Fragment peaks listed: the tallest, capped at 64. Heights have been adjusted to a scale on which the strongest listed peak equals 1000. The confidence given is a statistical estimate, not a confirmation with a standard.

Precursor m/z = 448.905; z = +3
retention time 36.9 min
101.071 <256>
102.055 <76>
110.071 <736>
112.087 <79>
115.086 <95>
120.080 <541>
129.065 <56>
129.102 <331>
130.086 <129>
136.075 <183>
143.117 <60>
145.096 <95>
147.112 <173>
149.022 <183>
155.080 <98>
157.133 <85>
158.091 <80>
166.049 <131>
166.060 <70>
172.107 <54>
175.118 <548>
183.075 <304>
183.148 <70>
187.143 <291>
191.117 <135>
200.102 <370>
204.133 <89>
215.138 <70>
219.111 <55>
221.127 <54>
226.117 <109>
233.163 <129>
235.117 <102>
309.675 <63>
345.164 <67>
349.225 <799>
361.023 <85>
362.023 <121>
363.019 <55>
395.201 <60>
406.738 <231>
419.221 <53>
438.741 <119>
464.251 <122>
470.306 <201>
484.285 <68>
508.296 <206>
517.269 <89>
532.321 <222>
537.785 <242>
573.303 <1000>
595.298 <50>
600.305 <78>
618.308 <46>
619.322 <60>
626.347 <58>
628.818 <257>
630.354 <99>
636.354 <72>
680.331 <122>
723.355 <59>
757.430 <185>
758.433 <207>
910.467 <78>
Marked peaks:
| m/z | ion |
|---|---|
| 175.118 | y1 |
| 470.306 | y4 |
| 349.225 | y6++ |
| 406.738 | y7++ |
| 464.251 | y8++ |
| 537.785 | y9++ |
| 573.303 | y10++ |
| 200.102 | b2 |
| 158.091 | y1-NH3 |
| 910.467 | y8-NH3 |
| 628.818 | y11-NH3++ |
| 183.075 | b2-NH3 |
| 172.107 | a2 |
| 191.117 | int(AF-CO) |
| 219.111 | int(AF) |
| 101.071 | immonium Q |
| 112.087 | immonium R-NH3 |
| 120.080 | immonium F |
ID: AQAFDDARPVVR
Estimated confidence: 99%
Chemical formula: C58H93N19O18; Monoisotopic mass: 1343.6946 Da; Explained intensity: 49%; Cleavages seen: 7 of 11; Protein's organism: Sparus aurata; Measured neutral mass: 1343.693 Da; Order taken from the database: A1-Q2, A7-R8, P9-V11

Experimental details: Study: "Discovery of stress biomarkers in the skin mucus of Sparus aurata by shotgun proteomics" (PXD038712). The specimen is from Sparus aurata. The sample: material: skin mucus; treatment: repeated net-handling. Protease used: trypsin. MS used: Q Exactive.